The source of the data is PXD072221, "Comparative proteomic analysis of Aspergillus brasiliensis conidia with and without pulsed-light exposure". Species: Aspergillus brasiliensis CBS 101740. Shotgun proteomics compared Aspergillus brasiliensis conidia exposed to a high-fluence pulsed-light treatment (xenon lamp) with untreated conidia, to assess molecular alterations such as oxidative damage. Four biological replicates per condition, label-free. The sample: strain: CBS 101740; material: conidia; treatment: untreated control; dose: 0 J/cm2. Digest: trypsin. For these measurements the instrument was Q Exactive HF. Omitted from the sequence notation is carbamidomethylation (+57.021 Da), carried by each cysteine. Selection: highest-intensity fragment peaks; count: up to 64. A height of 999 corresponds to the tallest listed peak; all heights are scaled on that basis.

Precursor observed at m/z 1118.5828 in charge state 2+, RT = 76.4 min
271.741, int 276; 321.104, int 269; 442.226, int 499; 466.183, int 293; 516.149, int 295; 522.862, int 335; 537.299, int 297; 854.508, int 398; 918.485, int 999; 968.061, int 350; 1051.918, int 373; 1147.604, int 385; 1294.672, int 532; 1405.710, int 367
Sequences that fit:
1. SPSGLLSATQFTQPALTLM(ox)EK [60%]
Fragment ions:
271.741, int 276 none; 321.104, int 269 none; 442.226, int 499 b5; 466.183, int 293 none; 516.149, int 295 none; 522.862, int 335 none; 537.299, int 297 b6-H2O; 854.508, int 398 none; 918.485, int 999 y8; 968.061, int 350 none; 1051.918, int 373 none; 1147.604, int 385 y10; 1294.672, int 532 y11; 1405.710, int 367 y12-NH3